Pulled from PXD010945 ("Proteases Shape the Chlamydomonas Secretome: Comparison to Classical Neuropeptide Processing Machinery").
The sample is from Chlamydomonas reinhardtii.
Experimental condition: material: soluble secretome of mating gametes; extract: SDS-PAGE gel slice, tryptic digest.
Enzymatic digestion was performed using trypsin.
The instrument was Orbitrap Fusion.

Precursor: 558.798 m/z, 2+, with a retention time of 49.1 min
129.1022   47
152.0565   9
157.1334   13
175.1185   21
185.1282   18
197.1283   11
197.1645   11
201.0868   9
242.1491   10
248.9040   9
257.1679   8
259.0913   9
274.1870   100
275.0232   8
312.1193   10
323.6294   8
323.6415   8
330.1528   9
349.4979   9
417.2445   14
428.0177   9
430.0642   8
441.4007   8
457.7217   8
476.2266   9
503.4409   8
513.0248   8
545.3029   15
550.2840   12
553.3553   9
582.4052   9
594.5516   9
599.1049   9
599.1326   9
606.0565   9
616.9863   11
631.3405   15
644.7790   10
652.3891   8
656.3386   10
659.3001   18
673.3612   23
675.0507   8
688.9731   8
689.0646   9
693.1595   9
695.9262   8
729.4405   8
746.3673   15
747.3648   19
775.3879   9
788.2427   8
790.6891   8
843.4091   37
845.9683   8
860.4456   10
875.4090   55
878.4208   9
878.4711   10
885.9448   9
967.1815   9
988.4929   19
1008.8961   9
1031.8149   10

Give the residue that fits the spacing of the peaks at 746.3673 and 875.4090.
Measured gap 129.0417 versus residue mass 129.0426: a match to glutamate (E).

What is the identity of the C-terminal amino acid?
R, that is, arginine.

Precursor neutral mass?
A neutral mass of 1115.581 Da follows from (m/z − 1.00728) × 2.

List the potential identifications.
KIEDLEDVR
ID confidence: very strong

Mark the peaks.
274.1870 y2; 875.4090 y7; 843.4091 b7; 175.1185 y1; 988.4929 y8; 746.3673 y6; 631.3405 y5; 550.2840 parent-NH3^2

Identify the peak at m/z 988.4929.
The peak at m/z 988.4929 is y8: the last 8 residues (IEDLEDVR), charge 1+.

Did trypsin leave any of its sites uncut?
1; cleavage was missed after K1.